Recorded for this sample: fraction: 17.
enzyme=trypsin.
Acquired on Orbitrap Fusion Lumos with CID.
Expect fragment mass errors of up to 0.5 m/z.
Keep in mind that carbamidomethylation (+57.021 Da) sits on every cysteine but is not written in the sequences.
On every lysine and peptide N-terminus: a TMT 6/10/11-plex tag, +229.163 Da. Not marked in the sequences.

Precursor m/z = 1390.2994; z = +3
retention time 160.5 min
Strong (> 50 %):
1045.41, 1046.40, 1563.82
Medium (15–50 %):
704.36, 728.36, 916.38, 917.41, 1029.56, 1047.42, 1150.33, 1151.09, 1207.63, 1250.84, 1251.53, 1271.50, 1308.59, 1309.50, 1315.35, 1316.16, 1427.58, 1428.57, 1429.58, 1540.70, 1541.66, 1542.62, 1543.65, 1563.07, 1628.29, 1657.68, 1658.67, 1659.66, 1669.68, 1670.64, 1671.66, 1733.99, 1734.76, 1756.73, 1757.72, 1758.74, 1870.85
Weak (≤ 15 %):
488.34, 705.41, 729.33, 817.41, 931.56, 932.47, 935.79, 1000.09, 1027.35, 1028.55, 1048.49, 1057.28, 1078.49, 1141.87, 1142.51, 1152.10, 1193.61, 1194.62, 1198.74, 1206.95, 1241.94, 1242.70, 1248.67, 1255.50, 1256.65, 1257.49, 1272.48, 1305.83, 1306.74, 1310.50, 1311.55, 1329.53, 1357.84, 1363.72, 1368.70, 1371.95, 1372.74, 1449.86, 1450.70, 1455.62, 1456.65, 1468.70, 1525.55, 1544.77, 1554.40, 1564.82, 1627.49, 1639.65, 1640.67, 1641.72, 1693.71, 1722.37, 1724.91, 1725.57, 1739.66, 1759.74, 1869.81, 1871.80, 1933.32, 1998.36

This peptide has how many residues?
The peptide is 35 residues long.

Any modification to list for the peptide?
Yes, specifically oxidation on M27.

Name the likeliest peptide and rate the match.
DNGPDGMEPEGVIESNWNEIVDSFDDM(ox)NLSESLLR (99%)

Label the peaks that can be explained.
1045.41 [b8], 1046.40 [b8 M+1], 1563.07 [y27++], 1657.68 [y14], 1658.67 [y14 M+1], 1542.62 [y13], 1540.70 [b13], 1427.58 [b12], 1315.35 [y22++], 1541.66 [b13 M+1], 1428.57 [b12 M+1], 1670.64 [b14 M+1], 1308.59 [y11], 1250.84 [y21++], 1669.68 [b14], 916.38 [b7], 704.36 [y6], 1756.73 [b15 or y15], 728.36 [b5], 1309.50 [y11 M+1], 1271.50 [b10], 1150.33 [y19++ or b19++], 1543.65 [y13 M+1], 1870.85 [b16], 917.41 [b7 M+1], 1371.95 [y23++], 1871.80 [b16 M+1], 1455.62 [y12], 1193.61 [y10], 1256.65 [b21++], 931.56 [y8], 1272.48 [b10 M+1], 1456.65 [y12 M+1], 488.34 [y4], 1142.51 [b9], 705.41 [y6 M+1], 1627.49 [y28++], 1640.67 [y14-NH3], 1194.62 [y10 M+1], 1998.36 [b34++], 1739.66 [b15-NH3 or y15-NH3], 729.33 [b5 M+1], 1078.49 [y9], 1449.86 [y25++], 932.47 [y8 M+1], 1639.65 [y14-H2O], 1000.09 [y17++], 1027.35 [b8-H2O], 1869.81 [y16], 1357.84 [b23++], 1057.28 [y18++], 817.41 [y7]

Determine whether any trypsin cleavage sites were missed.
No site was missed.